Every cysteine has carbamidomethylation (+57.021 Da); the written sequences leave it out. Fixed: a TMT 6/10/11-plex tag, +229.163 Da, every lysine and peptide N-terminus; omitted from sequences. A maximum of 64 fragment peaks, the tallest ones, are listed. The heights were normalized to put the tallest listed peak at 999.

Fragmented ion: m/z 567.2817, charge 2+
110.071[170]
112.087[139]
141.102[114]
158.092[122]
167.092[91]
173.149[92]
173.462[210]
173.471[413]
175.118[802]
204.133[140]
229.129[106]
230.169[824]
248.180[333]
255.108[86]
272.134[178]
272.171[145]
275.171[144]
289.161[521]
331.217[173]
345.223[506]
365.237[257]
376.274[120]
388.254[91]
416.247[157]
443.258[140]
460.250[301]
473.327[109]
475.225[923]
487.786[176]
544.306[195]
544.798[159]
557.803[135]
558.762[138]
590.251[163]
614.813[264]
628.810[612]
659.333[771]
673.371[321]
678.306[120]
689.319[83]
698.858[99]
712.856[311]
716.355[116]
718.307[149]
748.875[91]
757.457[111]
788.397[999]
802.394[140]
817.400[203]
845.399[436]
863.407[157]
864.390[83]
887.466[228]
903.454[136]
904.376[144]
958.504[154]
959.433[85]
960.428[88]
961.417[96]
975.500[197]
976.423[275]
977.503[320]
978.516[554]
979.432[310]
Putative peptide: WQN[Deamidated]GENR [0.99]
Precursor mass error: +2.1 ppm
Share of listed intensity explained: 38%
Bond coverage: 6 of 6
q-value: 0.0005
Protein match: N-acetyltransferase domain-containing protein (CTHT_0074220, G0SI23)
Taxon: Chaetomium thermophilum
Neutral mass: 1132.549 Da
Order taken from the database: none
Annotation:
* 112.09 = immonium R-17
* 158.09 = y_1-17
* 175.12 = y_1
* 230.17 = tag ion
* 272.13 = y_2-17
* 289.16 = y_2
* 388.25 = a_1
* 416.25 = b_1
* 475.23 = y_4
* 544.31 = b_2
* 558.76 = prec-17^2
* 590.25 = y_5
* 659.33 = b_3
* 716.36 = b_4
* 718.31 = y_6
* 817.40 = a_5
* 845.40 = b_5
* 959.43 = b_6
* 960.43 = b_6 M+1

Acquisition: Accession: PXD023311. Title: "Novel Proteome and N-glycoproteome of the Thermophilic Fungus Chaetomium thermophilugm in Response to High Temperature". This one is from Thermochaetoides thermophila. Experimental condition: strain: CGMCC 3.17990; material: mycelium; medium: CCM medium; time: 3 days growth; temperature: 30, 50 and 55 °C mixed in one TMT set; fraction: 4. Proteolysis: trypsin. Setup: Q Exactive Plus, HCD.